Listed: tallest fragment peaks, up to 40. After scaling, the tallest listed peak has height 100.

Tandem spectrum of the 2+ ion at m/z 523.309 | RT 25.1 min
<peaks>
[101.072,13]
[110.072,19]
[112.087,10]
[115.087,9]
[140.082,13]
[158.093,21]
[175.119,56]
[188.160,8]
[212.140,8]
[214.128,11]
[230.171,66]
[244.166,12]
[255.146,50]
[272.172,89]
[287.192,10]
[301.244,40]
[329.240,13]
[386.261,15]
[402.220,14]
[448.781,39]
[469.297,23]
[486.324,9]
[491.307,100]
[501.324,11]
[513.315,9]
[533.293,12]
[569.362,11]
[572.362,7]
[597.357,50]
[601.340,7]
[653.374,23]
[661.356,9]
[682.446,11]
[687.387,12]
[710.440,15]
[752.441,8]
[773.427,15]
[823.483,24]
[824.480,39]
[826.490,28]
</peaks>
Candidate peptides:
  [TMT6plex]-VGM[Oxidation]QIPR (confidence 99%)
Calculated mass: 1044.5953 Da; Intensity explained: 65%; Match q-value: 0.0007; Protein's organism: Mus musculus; Observed mass: 1044.603 Da; Residues the ladder does not order: none
Ions assigned:
<peaks>
[101.072,13] (immonium Q)
[110.072,19] (?)
[112.087,10] (immonium R-NH3)
[115.087,9] (?)
[140.082,13] (?)
[158.093,21] (y1-NH3)
[175.119,56] (y1)
[188.160,8] (?)
[212.140,8] (?)
[214.128,11] (?)
[230.171,66] (tag ion)
[244.166,12] (?)
[255.146,50] (y2-NH3)
[272.172,89] (y2)
[287.192,10] (?)
[301.244,40] (a1)
[329.240,13] (b1)
[386.261,15] (b2)
[402.220,14] (?)
[448.781,39] (?)
[469.297,23] (b3-CH4SO)
[486.324,9] (?)
[491.307,100] (parent-CH4SO^2+)
[501.324,11] (?)
[513.315,9] (y4)
[533.293,12] (b3)
[569.362,11] (?)
[572.362,7] (?)
[597.357,50] (b4-CH4SO)
[601.340,7] (?)
[653.374,23] (y6-CH4SO)
[661.356,9] (b4)
[682.446,11] (?)
[687.387,12] (?)
[710.440,15] (b5-CH4SO)
[752.441,8] (?)
[773.427,15] (?)
[823.483,24] (?)
[824.480,39] (?)
[826.490,28] (?)
</peaks>

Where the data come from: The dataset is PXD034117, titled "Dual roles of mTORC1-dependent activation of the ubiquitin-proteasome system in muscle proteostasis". Biological source: Mus musculus. Experimental condition: material: skeletal muscle. Peptides were generated by digestion with trypsin. These spectra were measured on Q Exactive HF.